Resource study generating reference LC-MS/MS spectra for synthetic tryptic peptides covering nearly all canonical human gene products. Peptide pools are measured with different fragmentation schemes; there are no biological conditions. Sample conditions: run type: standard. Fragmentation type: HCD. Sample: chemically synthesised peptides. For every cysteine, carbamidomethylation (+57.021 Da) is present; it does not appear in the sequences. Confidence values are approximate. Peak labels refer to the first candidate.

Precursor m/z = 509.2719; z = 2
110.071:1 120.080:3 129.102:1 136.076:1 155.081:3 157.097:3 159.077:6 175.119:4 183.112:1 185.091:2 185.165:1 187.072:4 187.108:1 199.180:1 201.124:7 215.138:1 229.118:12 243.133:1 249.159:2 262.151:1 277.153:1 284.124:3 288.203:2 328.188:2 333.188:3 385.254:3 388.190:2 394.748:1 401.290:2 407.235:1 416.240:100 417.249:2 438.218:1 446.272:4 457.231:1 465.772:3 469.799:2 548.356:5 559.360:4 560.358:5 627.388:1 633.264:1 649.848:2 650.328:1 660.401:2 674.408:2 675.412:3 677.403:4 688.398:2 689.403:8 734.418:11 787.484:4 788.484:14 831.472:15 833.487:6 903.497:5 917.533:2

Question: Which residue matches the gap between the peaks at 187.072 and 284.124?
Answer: The peaks are 97.052 apart, matching proline (P) with residue mass 97.053.

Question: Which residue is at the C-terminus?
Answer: That is arginine (R).

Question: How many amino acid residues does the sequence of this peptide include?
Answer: 9 residues in total.

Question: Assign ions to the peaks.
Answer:
  175.119 y1 +R
  288.203 y2 +L
  401.290 y3 +L
  548.356 y4 +F
  677.403 y5 +E
  734.418 y6 +G
  831.472 y7 +P
  416.240 y7++
  187.072 b2 +DA
  284.124 b3 +P
  407.235 y7-H2O++
  159.077 a2
  155.081 int PG
  120.080 imm(F)

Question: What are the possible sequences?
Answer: DAPGEFLLR, probability 99%

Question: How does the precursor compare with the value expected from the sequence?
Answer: Taking 509.2718 as the calculated m/z, the error equals +0.1 ppm.

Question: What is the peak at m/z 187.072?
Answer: The m/z 187.072 peak is b2, meaning the first 2 residues (DA), charge 1+.